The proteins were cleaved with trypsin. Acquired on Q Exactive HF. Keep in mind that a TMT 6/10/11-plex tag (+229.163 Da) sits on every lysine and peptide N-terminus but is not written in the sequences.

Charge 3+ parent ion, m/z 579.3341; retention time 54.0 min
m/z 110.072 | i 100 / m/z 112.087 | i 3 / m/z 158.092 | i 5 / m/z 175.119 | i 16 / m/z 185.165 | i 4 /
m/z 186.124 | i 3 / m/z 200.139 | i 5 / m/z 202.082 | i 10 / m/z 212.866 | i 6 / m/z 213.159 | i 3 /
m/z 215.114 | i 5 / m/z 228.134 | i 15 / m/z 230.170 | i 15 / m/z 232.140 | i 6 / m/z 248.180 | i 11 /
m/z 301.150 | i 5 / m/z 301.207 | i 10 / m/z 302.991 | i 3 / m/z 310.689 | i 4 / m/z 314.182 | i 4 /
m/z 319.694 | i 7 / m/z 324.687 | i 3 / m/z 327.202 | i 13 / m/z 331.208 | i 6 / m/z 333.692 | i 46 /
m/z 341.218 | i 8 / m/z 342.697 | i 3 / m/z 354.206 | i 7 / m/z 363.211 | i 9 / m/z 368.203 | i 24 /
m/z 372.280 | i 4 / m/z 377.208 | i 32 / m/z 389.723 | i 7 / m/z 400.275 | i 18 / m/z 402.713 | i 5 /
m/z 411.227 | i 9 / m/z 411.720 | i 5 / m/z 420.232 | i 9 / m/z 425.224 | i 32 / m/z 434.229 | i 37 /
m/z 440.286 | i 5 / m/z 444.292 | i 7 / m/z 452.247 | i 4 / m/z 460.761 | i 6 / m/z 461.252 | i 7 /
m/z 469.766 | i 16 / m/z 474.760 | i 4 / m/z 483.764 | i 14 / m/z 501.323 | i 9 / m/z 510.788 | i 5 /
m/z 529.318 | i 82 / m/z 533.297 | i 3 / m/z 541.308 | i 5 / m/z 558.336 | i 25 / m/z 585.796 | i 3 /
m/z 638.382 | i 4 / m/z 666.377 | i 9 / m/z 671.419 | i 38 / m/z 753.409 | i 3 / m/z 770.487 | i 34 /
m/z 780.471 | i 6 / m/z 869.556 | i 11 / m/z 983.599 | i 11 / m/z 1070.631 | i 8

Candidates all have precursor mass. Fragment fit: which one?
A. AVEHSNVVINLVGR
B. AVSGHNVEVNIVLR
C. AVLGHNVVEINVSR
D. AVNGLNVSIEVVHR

Option A: AVEHSNVVINLVGR.

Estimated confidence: 99%
Annotated peaks:
175.12  y1
232.14  y2
331.21  y3
444.29  y4
558.34  y5
671.42  y6
770.49  y7
869.56  y8
983.60  y9
1070.63  y10
301.21  b1
400.28  b2
529.32  b3
666.38  b4
333.69  b4^2
753.41  b5
377.21  b5^2
434.23  b6^2
483.76  b7^2
533.30  b8^2
158.09  y1-NH3
215.11  y2-NH3
314.18  y3-NH3
541.31  y5-NH3
324.69  b4-H2O^2
368.20  b5-H2O^2
425.22  b6-H2O^2
474.76  b7-H2O^2
372.28  a2
501.32  a3
638.38  a4
185.17  int(VI-CO)
200.14  int(IN-CO)
202.08  int(SN)
213.16  int(VI)
228.13  int(IN)
301.15  int(SNV)
327.20  int(VIN)
341.22  int(INL)
440.29  int(VINL)
110.07  imm. H
112.09  imm. R-NH3
230.17  cleaved tag